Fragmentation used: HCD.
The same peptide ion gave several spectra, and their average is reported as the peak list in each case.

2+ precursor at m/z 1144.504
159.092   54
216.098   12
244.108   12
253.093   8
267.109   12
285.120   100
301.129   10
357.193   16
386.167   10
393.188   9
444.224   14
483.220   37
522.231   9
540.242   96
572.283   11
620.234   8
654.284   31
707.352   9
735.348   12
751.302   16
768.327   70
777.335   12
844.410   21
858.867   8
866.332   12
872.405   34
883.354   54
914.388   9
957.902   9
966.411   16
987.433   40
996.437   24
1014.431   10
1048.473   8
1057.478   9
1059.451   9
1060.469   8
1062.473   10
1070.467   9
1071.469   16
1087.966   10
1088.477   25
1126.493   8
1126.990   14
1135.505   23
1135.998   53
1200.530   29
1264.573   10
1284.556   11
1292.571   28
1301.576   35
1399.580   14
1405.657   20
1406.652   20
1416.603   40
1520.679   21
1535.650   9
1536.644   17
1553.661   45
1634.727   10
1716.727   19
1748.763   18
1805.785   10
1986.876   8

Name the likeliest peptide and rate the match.
LGWSQYHDTGFIDNNGPTHE (prob. 99%)

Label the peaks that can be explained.
285.12 = y2, 386.17 = y3, 483.22 = y4, 540.24 = y5, 654.28 = y6, 768.33 = y7, 883.35 = y8, 996.44 = y9, 1200.53 = y11, 1301.58 = y12, 1416.60 = y13, 1553.66 = y14, 777.34 = y14^2+, 1716.73 = y15, 858.87 = y15^2+, 966.41 = y17^2+, 1059.45 = y18^2+, 1087.97 = y19^2+, 357.19 = b3, 444.22 = b4, 572.28 = b5, 735.35 = b6, 872.41 = b7, 987.43 = b8, 1088.48 = b9, 1292.57 = b11, 1405.66 = b12, 1520.68 = b13, 1634.73 = b14, 1748.76 = b15, 1805.79 = b16, 267.11 = y2-18, 522.23 = y5-18, 751.30 = y7-17, 866.33 = y8-17, 1284.56 = y12-17, 1399.58 = y13-17, 1535.65 = y14-18, 1536.64 = y14-17, 914.39 = y16-17^2+, 957.90 = y17-17^2+, 1070.47 = b9-18, 1986.88 = b18-17, 1062.47 = b19-17^2+, 707.35 = a6, 844.41 = a7, 1264.57 = a11, 1135.51 = precursor-18^2+, 1136.00 = precursor-17^2+, 216.10 = internal-SQ, 244.11 = internal-GW, 253.09 = internal-HD, 301.13 = internal-YH, 393.19 = internal-GPTH, 159.09 = Imm-W, 1406.65 = b12 isotope

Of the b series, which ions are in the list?
b3, b4, b5, b6, b7, b8, b9, b11, b12, b13, b14, b15 and b16.

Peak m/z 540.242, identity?
mz=540.242; ion=y5; description=the last 5 residues (GPTHE), charge 1+

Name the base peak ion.
At m/z 285.120 the ion is y2, which denotes the last 2 residues (HE), charge 1+.

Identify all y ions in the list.
y2, y3, y4, y5, y6, y7, y8, y9, y11, y12, y13, y14, y15, y17, y18 and y19.